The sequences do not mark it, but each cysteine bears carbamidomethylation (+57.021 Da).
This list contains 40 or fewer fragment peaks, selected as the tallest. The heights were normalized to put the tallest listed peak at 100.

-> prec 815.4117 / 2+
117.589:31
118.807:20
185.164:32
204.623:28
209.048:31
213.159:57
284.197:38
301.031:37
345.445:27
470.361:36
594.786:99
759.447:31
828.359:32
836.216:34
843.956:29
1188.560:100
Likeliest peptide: IVAASPPTMQGTDVSR (prob. 0.60)
Observed mass: 1628.809 Da
Annotated peaks: 185.164 is a2 | 213.159 is b2 | 284.197 is b3 | 594.786 is y11++ | 1188.560 is y11

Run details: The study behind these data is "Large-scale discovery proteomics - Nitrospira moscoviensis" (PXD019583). The sample comes from Nitrospira moscoviensis. Sample conditions: run type: fraction series; strain: M-1; genome: NZ_CP011801.1; material: cells; medium: NOB mineral salts medium with nitrite; setting: membrane bioreactor, steady state; extract: soluble protein fraction, high pH reversed-phase fractionated; fraction: high pH fraction 5. The protease here was trypsin. MS instrument: Q Exactive.